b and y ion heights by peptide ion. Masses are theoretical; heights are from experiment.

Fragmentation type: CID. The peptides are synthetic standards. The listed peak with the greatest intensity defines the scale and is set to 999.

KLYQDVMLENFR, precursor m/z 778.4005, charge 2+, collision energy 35
242.186(40) <b2>
322.187(50) <y2>
405.250(90) <b3>
436.230(310) <y3>
439.726(10) <b7++>
533.308(40) <b4>
565.273(400) <y4>
576.279(30) <y9++>
648.335(320) <b5>
657.811(50) <y10++>
678.357(470) <y5>
691.345(20) <b11++>
714.353(40) <y11++>
747.404(250) <b6>
809.397(999) <y6>
878.444(150) <b7>
908.466(879) <y7>
991.528(180) <b8>
1023.493(889) <y8>
1120.571(180) <b9>
1151.551(609) <y9>
1234.614(50) <b10>
1314.615(999) <y10>
1381.682(40) <b11>
1427.699(400) <y11>

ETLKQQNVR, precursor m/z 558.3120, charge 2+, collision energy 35
175.119(110) <y1>
231.098(20) <b2>
274.187(80) <y2>
344.182(40) <b3>
386.725(330) <y6++>
388.230(170) <y3>
443.267(430) <y7++>
471.256(20) <b8++>
472.277(50) <b4>
493.791(390) <y8++>
516.289(440) <y4>
600.335(60) <b5>
644.347(999) <y5>
728.394(30) <b6>
772.442(230) <y6>
842.437(20) <b7>
885.526(80) <y7>
941.505(40) <b8>

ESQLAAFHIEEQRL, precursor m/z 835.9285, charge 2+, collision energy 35
288.203(40) <y2>
345.140(70) <b3>
416.262(300) <y3>
442.717(50) <b8++>
458.225(80) <b4>
462.749(30) <y7++>
529.262(50) <b5>
536.283(30) <y8++>
545.304(200) <y4>
571.801(120) <y9++>
600.299(120) <b6>
607.320(170) <y10++>
628.301(30) <b11++>
663.862(150) <y11++>
674.347(699) <y5>
692.331(20) <b12++>
727.891(140) <y12++>
747.367(200) <b7>
770.381(529) <b13++>
771.407(589) <y13++>
787.431(839) <y6>
884.426(280) <b8>
924.490(999) <y7>
997.510(410) <b9>
1071.558(989) <y8>
1126.553(180) <b10>
1142.595(959) <y9>
1213.632(559) <y10>
1255.595(260) <b11>
1326.716(140) <y11>
1383.654(60) <b12>
1454.775(10) <y12>

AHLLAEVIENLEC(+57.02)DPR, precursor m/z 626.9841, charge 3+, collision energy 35
209.103(20) <b2>
253.658(20) <b5++>
272.172(709) <y2>
274.118(40) <y4++>
318.179(20) <b6++>
322.187(50) <b3>
338.640(40) <y5++>
367.713(140) <b7++>
387.199(210) <y3>
395.182(70) <y6++>
424.255(200) <b8++>
435.271(70) <b4>
452.203(220) <y7++>
488.777(240) <b9++>
506.309(70) <b5>
516.724(160) <y8++>
545.798(310) <b10++>
547.229(649) <y4>
573.266(120) <y9++>
602.340(659) <b11++>
635.351(110) <b6>
666.862(500) <b12++>
676.272(929) <y5>
687.322(30) <y11++>
722.840(60) <y12++>
734.420(420) <b7>
746.877(470) <b13++>
779.383(70) <y13++>
789.356(150) <y6>
804.390(999) <b14++>
835.925(30) <y14++>
847.504(519) <b8>
852.917(40) <b15++>
903.399(290) <y7>
904.454(140) <y15++>
976.546(170) <b9>
1032.442(110) <y8>
1090.589(100) <b10>
1203.673(40) <b11>

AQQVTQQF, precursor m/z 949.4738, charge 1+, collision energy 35
294.145(50) <y2>
328.162(80) <b3>
422.203(120) <y3>
427.230(230) <b4>
523.251(210) <y4>
528.278(200) <b5>
622.320(160) <y5>
656.336(599) <b6>
750.378(380) <y6>
784.395(999) <b7>